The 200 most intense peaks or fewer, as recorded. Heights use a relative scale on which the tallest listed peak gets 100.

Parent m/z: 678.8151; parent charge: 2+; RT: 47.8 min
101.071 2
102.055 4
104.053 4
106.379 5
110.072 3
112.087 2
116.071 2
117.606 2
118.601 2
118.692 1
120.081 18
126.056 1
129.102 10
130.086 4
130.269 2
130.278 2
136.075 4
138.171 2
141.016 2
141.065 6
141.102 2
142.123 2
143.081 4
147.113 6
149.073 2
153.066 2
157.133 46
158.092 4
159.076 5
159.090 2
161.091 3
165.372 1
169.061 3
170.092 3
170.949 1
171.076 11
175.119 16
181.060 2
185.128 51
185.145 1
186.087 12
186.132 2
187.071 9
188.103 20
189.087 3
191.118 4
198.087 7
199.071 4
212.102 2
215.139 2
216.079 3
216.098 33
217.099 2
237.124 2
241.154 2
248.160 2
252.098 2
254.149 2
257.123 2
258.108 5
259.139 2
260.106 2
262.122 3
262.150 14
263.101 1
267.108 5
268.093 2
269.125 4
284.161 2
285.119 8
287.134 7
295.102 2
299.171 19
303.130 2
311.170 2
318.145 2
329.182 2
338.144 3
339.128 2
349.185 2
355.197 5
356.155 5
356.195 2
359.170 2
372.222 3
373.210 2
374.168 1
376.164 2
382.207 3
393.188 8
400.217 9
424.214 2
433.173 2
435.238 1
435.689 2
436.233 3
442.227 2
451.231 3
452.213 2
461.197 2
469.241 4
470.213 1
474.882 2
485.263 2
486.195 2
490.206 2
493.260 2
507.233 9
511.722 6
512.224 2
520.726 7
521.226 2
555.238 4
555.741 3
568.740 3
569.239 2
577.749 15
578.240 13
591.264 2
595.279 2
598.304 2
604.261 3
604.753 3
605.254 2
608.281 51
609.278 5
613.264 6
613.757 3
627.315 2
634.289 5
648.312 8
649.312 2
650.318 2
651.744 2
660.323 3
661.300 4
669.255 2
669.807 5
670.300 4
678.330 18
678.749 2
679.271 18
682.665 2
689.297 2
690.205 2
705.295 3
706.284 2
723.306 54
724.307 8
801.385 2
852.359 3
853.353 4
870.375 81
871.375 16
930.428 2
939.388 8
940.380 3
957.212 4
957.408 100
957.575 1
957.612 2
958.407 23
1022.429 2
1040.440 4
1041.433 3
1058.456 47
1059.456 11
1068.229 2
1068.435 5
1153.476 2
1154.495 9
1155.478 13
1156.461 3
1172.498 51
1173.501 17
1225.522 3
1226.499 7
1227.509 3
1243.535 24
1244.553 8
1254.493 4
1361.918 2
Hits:
1) IANTSFDTNMSR (99%)
Mods: none; Calculated monoisotopic mass: 1355.6140 Da; Mass error: +1.2 ppm; Share of listed intensity explained: 71%; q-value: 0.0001
Explained peaks:
mz,ion
175.119,y1
262.150,y2
393.188,y3
507.233,y4
608.281,y5
723.306,y6
870.375,y7
435.689,y7^2+
957.408,y8
1058.456,y9
1172.498,y10
1243.535,y11
185.128,b2
299.171,b3
400.217,b4
158.092,y1-17
376.164,y3-17
490.206,y4-17
705.295,y6-18
706.284,y6-17
852.359,y7-18
853.353,y7-17
1040.440,y9-18
520.726,y9-18^2+
1154.495,y10-18
1155.478,y10-17
577.749,y10-18^2+
578.240,y10-17^2+
1225.522,y11-18
1226.499,y11-17
613.264,y11-18^2+
613.757,y11-17^2+
382.207,b4-18
469.241,b5-18
157.133,a2
372.222,a4
669.807,parent-18^2+
670.300,parent-17^2+
161.091,TS-28 internal
171.076,TS-18 internal
186.087,AN internal
188.103,NT-28 internal
189.087,TS internal
198.087,NT-18 internal
216.098,NT internal
263.101,FD internal
269.125,ANT-18 internal
285.119,NTS-18 internal
287.134,ANT internal
303.130,NTS internal
374.168,ANTS internal
104.053,M immonium
112.087,R-17 immonium
120.081,F immonium
186.132,b2 isotope
217.099,NT internal isotope
521.226,y9-18^2+ isotope
724.307,y6 isotope
871.375,y7 isotope
958.407,y8 isotope
1059.456,y9 isotope
1173.501,y10 isotope
1227.509,y11-17 isotope

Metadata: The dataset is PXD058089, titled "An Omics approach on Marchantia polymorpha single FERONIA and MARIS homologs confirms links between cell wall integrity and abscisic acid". Origin (species): Marchantia polymorpha. Sample conditions: run type: fraction series; material: thallus with rhizoids; pooled conditions: Tak-1, Tak-2, Mpfer-1, Mpmri-1; extract: strong cation exchange fractionation; fraction: SCX fraction 6. Proteins were subjected to digestion with trypsin. Acquisition details: instrument Q Exactive Plus, fragmentation HCD.